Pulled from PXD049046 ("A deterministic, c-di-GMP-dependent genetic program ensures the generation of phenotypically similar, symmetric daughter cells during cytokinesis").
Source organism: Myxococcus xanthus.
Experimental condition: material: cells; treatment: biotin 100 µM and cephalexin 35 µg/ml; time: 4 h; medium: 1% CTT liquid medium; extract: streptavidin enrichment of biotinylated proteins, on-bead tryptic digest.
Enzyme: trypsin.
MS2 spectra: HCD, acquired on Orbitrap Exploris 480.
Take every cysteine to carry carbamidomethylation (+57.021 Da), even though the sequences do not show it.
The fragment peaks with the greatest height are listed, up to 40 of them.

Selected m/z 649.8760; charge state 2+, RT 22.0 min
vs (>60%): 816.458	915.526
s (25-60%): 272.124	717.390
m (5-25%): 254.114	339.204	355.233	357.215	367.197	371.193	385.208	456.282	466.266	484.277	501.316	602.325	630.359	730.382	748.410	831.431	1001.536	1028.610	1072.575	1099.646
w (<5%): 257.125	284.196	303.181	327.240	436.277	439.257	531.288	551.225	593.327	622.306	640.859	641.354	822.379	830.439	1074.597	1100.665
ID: LLAGLTQAEVAGR
Probability: 0.99
Monoisotopic mass: 1297.7354 Da
Precursor mass error: +1.6 ppm
Intensity explained: 16%
Bonds covered: 9 of 12
Organism: Myxococcus xanthus
Residues the ladder does not order: E9-V10, A11-R13
Ion assignments: y11 at 1072.575, y8 at 831.431, y10 at 1001.536, b4 at 355.233, y6 at 602.325, y7 at 730.382, y5 at 531.288, a4 at 327.240, p-NH3++ at 641.354, y3 at 303.181, y12++ at 593.327